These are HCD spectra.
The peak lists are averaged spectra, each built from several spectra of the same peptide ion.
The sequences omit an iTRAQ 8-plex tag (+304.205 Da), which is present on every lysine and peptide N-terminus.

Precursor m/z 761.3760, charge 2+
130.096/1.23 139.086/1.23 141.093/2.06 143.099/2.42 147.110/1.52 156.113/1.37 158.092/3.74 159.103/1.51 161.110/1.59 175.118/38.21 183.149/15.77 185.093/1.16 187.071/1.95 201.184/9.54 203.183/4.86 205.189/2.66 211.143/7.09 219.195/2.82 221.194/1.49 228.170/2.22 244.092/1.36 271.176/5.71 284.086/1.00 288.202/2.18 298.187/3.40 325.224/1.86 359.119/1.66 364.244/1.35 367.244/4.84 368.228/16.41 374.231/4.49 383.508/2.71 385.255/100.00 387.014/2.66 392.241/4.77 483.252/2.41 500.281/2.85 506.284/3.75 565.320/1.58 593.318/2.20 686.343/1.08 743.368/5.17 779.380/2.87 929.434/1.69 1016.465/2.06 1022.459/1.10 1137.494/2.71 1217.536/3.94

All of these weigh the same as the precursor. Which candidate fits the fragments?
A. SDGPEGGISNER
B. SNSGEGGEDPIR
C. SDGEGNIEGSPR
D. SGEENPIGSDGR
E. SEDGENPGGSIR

SNSGEGGEDPIR, candidate B. Ion types: b and y; matched: 2 for A, 14 for B, 2 for C, 2 for D and 3 for E.

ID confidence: very high, 99%
Assignments: y1 = 175.118 | y2 = 288.202 | y3 = 385.255 | y4 = 500.281 | y6 = 686.343 | y7 = 743.368 | y9 = 929.434 | y10 = 1016.465 | b1 = 392.241 | b2 = 506.284 | b3 = 593.318 | b5 = 779.380 | b8 = 1022.459 | b9 = 1137.494 | y1-NH3 = 158.092 | y2-NH3 = 271.176 | y3-H2O = 367.244 | y3-NH3 = 368.228 | y4-NH3 = 483.252 | b10-NH3 = 1217.536 | a1 = 364.244 | a3 = 565.320 | internal PI-CO = 183.149 | internal GE = 187.071 | internal PI = 211.143 | internal GEG = 244.092 | internal GGED = 359.119